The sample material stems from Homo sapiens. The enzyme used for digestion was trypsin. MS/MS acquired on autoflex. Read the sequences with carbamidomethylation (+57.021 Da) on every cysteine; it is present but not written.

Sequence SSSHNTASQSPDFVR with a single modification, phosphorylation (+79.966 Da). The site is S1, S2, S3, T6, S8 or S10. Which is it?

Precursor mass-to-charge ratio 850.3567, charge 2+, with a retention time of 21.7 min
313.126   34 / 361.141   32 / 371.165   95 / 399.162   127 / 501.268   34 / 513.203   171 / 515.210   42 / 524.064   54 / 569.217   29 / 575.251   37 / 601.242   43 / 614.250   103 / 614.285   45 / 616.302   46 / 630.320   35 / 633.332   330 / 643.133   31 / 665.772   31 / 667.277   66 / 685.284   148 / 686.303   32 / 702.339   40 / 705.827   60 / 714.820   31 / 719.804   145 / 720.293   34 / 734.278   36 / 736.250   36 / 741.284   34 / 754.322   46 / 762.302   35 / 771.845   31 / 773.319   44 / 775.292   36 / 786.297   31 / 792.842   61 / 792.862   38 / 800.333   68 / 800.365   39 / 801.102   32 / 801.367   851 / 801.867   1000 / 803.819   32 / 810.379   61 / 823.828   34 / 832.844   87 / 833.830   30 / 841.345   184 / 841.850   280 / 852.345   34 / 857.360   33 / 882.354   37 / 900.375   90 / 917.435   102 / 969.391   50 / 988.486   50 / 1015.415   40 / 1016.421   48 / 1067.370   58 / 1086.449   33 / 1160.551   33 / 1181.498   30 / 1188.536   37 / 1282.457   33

The location is S10: SSSHNTASQS[+79.9663]PDFVR. Checked against y6 at 800.333 and b9 at 900.375: S10 fits, no fit for S8. Ion evidence (b6 at 614.250, b7 at 685.284 and b9 at 900.375) fits S10, not T6. S10 accounts for b5 at 513.203, b7 at 685.284 and y12++ at 719.804, which S3 cannot do.

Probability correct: 0.99
Peak labels: 371.165 is a4 | 399.162 is b4 | 513.203 is b5 | 614.250 is b6 | 616.302 is y5-NH3 | 633.332 is y5 | 667.277 is b7-H2O | 685.284 is b7 | 719.804 is y12++ | 754.322 is y13-H2O++ | 800.333 is y6 | 801.367 is precursor-H3PO4++ | 801.867 is precursor-H3PO4++ isotope | 841.345 is precursor-H2O++ | 841.850 is precursor-NH3++ | 882.354 is b9-H2O | 900.375 is b9 | 917.435 is y8-H3PO4 | 969.391 is b10-H3PO4 | 988.486 is y9-H3PO4 | 1015.415 is y8 | 1016.421 is y8 isotope | 1067.370 is b10 | 1086.449 is y9